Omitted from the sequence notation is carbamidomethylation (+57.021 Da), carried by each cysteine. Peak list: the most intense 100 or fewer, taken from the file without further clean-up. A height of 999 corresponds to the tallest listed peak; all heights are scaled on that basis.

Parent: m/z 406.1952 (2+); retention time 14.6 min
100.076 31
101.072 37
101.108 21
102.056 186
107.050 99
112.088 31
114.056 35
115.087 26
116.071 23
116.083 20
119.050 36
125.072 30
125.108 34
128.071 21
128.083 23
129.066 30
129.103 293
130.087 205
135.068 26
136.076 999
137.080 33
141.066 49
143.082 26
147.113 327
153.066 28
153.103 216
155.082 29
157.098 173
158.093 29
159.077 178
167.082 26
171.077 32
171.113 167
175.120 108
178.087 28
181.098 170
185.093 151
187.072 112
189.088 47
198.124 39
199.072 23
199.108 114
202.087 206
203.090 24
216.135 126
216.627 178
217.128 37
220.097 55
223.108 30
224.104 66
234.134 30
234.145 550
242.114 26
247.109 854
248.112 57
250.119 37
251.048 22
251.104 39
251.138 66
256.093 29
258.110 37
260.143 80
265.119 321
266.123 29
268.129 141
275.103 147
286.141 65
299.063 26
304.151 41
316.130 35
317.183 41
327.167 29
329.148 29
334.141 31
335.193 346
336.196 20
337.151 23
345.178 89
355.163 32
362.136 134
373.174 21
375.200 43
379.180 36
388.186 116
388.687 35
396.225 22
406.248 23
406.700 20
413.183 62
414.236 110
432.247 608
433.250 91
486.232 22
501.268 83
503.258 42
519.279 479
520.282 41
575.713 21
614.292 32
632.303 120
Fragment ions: imm. Y (136.076); y4+ (432.247); y2+ (234.145); y5+ (519.279); y3+ (335.193); y1+ (147.113); a2+ (265.119); y1-H2O+ (129.103); y1-NH3+ (130.087); a1+ (102.056); y4++ (216.627); internal SP-CO (157.098); internal PT-H2O (181.098); internal PT-CO (171.113); internal SP (185.093); b2-H2O+ (275.103); internal SPT-H2O (268.129); b3-H2O+ (362.136); y2-H2O+ (216.135); internal PT (199.108); y4-H2O+ (414.236); y4+ iso1 (433.250); y5-H2O+ (501.268); y5++ (260.143); y5-H2O++ (251.138); internal SPT (286.141); internal TS (189.088); y3-H2O+ (317.183); y5+ iso1 (520.282); internal YS (251.104); y4++ iso1 (217.128); imm. Y iso1 (137.080); internal TS-H2O (171.077); internal YS-CO (223.108); a2+ iso1 (266.123); internal SP-H2O (167.082); internal SPTS (373.174); imm. K (101.108); y3+ iso1 (336.196)
What it could be: {"EYSPTSK": "strong"}
Chemical formula: C35H54N8O14 | Calculated monoisotopic mass: 810.3759 Da | Matched intensity: 64% | Bond coverage: 5 of 6 | Source protein: Pyridoxal kinase (Bma-pdxk-1, A0A4E9FG83) | Protein's organism: Brugia malayi | Neutral mass: 810.376 Da | Residues whose order the peaks leave open: E1-Y2

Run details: The analysed material came from Brugia malayi. Conditions of this sample: material: whole worms; time: adult male; treatment: PNGase F deglycosylation in 18O water; extract: total tryptic peptides (no enrichment). Enzymatic digestion was performed using trypsin. Run on Q Exactive.